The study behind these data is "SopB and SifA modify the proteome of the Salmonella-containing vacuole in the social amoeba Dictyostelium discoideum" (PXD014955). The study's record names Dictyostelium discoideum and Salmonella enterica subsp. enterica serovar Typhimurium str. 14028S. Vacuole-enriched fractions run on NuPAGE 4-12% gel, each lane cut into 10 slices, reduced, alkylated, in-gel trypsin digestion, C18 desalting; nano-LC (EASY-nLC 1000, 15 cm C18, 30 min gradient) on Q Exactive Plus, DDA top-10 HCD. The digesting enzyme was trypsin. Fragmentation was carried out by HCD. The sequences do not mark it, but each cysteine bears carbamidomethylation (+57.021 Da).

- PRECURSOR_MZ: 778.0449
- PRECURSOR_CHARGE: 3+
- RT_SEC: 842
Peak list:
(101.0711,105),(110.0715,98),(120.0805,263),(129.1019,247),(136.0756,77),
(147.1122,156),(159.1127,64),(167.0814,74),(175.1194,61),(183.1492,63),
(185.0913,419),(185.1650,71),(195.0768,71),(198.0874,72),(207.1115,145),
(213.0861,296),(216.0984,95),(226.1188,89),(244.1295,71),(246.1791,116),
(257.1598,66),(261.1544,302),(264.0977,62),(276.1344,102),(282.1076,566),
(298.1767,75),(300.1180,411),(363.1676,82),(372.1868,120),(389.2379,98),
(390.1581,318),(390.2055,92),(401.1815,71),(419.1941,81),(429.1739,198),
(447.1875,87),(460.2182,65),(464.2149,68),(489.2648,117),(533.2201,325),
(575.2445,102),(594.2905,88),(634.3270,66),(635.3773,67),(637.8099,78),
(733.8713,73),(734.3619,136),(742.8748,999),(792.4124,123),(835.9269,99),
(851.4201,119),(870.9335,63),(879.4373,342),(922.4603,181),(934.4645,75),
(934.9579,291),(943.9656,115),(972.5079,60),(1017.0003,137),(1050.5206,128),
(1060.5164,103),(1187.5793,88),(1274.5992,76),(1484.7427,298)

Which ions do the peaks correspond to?
101.0711: Q immonium
110.0715: H immonium
120.0805: F immonium
129.1019: y(1)-H2O
147.1122: y(1)
185.0913: a(2)
195.0768: b(2)-H2O
198.0874: int. QS-H2O
213.0861: b(2)
216.0984: int. QS
244.1295: y(2)-NH3
261.1544: y(2)
276.1344: int. FQ
282.1076: b(3)-H2O
298.1767: int. PLS
300.1180: b(3)
363.1676: int. SFQ
372.1868: y(3)-H2O
419.1941: a(4)
429.1739: b(4)-H2O
447.1875: b(4)
460.2182: int. PSFQ
489.2648: y(4)
575.2445: b(5)
594.2905: y(10)++
634.3270: int. PLSHQA
637.8099: y(11)++
733.8713: y(13)-H2O++
734.3619: y(13)-NH3++
742.8748: y(13)++
792.4124: y(14)++
835.9269: y(15)++
851.4201: y(7)
870.9335: y(16)-NH3++
879.4373: y(16)++
922.4603: y(8)
934.4645: y(17)-H2O++
934.9579: y(17)-NH3++
1017.0003: y(18)++
1050.5206: y(9)
1060.5164: y(19)++
1187.5793: y(10)
1274.5992: y(11)
1484.7427: y(13)

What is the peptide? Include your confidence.
DPSFQSSVPLSHQASFQVENK, 99%

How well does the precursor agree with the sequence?
Calculated m/z: 778.0450; error: -0.1 ppm.